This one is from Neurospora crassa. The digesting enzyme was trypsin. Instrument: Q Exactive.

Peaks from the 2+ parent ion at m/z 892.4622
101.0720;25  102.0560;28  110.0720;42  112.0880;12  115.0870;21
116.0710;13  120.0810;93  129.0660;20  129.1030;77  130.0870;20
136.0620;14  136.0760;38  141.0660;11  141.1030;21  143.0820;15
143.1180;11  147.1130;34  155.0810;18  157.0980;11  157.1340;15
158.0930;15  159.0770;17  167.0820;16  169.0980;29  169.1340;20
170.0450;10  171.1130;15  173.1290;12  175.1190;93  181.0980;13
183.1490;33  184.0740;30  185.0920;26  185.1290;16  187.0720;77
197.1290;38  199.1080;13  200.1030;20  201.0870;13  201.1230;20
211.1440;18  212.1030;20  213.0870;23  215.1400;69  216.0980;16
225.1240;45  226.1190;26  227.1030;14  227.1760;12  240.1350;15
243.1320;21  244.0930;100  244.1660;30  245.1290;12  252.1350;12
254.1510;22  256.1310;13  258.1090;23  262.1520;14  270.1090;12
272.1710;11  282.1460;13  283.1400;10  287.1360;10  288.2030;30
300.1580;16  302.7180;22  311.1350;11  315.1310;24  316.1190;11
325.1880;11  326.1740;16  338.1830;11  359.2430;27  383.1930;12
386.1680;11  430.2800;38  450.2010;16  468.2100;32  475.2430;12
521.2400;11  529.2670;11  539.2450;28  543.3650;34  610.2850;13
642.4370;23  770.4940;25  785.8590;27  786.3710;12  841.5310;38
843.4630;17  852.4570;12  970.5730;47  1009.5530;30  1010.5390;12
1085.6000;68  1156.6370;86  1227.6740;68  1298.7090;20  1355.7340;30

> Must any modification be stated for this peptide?
Modifications to report: none.

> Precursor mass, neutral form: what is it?
1782.910 Da, where the mass equals 2 times (m/z − 1.00728).

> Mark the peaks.
175.1190 = y1, 288.2030 = y2, 359.2430 = y3, 430.2800 = y4, 543.3650 = y5, 642.4370 = y6, 770.4940 = y7, 841.5310 = y8, 970.5730 = y9, 1085.6000 = y10, 1156.6370 = y11, 1227.6740 = y12, 1298.7090 = y13, 1355.7340 = y14, 243.1320 = b2, 300.1580 = b3, 158.0930 = y1-NH3, 225.1240 = b2-H2O, 282.1460 = b3-H2O, 468.2100 = b5-H2O, 539.2450 = b6-H2O, 610.2850 = b7-H2O, 102.0560 = a1, 215.1400 = a2, 200.1030 = GAA internal, 244.0930 = GEG internal, 258.1090 = EGA internal, 315.1310 = GEGA internal, 101.0720 = Q immonium, 112.0880 = R-NH3 immonium

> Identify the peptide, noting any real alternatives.
ELGEGAAADEAQVLAALR
P(correct): 99%
Competing matches: none found

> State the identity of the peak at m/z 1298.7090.
That peak, m/z 1298.7090, is y13: the last 13 residues (AAADEAQVLAALR), charge 1+.

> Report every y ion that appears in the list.
y1, y2, y3, y4, y5, y6, y7, y8, y9, y10, y11, y12, y13 and y14.

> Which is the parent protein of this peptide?
phosphoserine transaminase (ser-7, Q7RWH9), residues 106 to 123.

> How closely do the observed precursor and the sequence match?
Calculated m/z 892.4629 implies an error of -0.8 ppm.